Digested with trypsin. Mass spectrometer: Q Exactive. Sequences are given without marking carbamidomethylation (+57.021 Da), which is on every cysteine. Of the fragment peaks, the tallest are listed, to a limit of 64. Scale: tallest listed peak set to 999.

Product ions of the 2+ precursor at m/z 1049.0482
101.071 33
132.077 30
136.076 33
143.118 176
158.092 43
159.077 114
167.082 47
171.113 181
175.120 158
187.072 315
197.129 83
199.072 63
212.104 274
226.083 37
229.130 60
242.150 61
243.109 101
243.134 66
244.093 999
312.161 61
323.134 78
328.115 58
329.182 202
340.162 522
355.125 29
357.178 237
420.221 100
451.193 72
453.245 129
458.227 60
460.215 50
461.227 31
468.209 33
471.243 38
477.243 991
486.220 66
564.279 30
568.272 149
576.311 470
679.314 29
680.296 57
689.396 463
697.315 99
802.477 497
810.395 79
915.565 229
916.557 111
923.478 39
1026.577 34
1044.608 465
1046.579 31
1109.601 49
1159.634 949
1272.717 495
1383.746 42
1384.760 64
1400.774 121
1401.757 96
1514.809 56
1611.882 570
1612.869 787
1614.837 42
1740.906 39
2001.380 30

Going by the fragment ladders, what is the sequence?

Neutral mass 2096.082 Da (precursor m/z 1049.0482, 2+).

y fragments, read from the C-terminus, starting with one water and one proton (19.018):
y1 175.120: +156.102 = R
y 420.221: +245.101 = possibly M + N (order not shown)
y 477.243: +57.022 = G
y 576.311: +99.068 = V
y 689.396: +113.085 = L/I
y 802.477: +113.081 = L/I
y 915.565: +113.088 = L/I
y 1044.608: +129.043 = E
y 1159.634: +115.026 = D
y 1272.717: +113.083 = L/I
y 1400.774: +128.057 = Q
y 1514.809: +114.035 = N
y 1740.906: +226.097 = possibly E + P (order not shown)
Last y -> MH+ (whole peptide): 356.18 = an open gap

b series, reading in from the N-terminus, initial value a proton (1.007):
b 187.072: +186.065 = possibly W, or A + D, or E + G (order not shown)
b 244.093: +57.021 = G
b 357.178: +113.085 = L/I
b 486.220: +129.042 = E
b 697.315: +211.095 = possibly N + P (order not shown)

Across the two ladders, b 486.220 to the complement of y 1514.809: 97.07 = P

Putting the steps together: [186.065 Da]GLEPNQLDELLLVG[245.101 Da]R. This is not a full sequence. Read L as L or I.

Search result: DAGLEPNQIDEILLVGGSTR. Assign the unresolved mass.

Gap 186.065 -> DA (186.064)
Gap 245.101 -> GST (245.101)
Calculated mass 2096.075 Da; observed 2096.082 Da.

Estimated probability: 0.99
Ion assignments:
101.07 → imm(Q)
143.12 → int GL-CO
158.09 → y1-NH3
159.08 → a2
171.11 → int GL
175.12 → y1
187.07 → b2
212.10 → int PN
226.08 → b3-H2O
242.15 → int QI
243.11 → int NQ
243.13 → int LE
244.09 → b3
329.18 → a4
340.16 → int PNQ
357.18 → b4
420.22 → y4
453.25 → int PNQI
458.23 → a5
460.22 → y5-NH3
468.21 → b5-H2O
471.24 → int IDEI
477.24 → y5
486.22 → b5
568.27 → int PNQID
576.31 → y6
680.30 → b7-NH3
689.40 → y7
697.32 → b7
802.48 → y8
915.57 → y9
1044.61 → y10
1159.63 → y11
1272.72 → y12
1383.75 → y13-NH3
1384.76 → y13-NH3 isotope
1400.77 → y13
1514.81 → y14
1611.88 → y15
1740.91 → y16